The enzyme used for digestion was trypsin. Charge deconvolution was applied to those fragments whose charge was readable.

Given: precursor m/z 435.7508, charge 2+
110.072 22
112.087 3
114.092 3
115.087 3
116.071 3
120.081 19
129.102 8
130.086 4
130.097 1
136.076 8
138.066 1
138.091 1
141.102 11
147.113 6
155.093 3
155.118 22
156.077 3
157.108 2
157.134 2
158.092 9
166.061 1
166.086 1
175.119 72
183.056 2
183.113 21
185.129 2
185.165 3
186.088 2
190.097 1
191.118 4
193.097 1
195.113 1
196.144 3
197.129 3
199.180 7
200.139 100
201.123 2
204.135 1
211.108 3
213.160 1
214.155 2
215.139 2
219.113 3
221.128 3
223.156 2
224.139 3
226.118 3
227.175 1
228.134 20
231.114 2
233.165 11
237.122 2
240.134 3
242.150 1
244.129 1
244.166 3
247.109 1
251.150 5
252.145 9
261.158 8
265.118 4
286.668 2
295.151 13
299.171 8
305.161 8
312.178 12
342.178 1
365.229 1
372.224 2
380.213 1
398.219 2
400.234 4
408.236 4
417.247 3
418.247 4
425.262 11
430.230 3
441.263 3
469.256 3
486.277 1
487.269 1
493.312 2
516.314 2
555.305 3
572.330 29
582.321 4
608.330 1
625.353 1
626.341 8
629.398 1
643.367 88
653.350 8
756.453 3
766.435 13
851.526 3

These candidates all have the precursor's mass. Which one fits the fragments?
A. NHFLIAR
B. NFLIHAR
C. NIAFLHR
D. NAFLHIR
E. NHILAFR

Answer: C

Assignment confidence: 0.99
Fragment assignments: 110.072: imm H | 112.087: imm R-NH3 | 120.081: imm F | 157.108: y1-H2O | 157.134: int. IA-CO | 158.092: y1-NH3 | 175.119: y1 | 185.129: int. IA | 191.118: int. AF-CO | 200.139: a2 | 211.108: b2-NH3 | 219.113: int. AF | 223.156: int. LH-CO | 228.134: b2 | 233.165: int. FL-CO | 251.150: int. LH | 261.158: int. FL | 286.668: y4^2 | 295.151: y2-NH3 | 299.171: b3 | 312.178: y2 | 398.219: int. FLH | 408.236: y3-NH3 | 425.262: y3 | 469.256: int. AFLH | 555.305: y4-NH3 | 572.330: y4 | 626.341: y5-NH3 | 643.367: y5 | 756.453: y6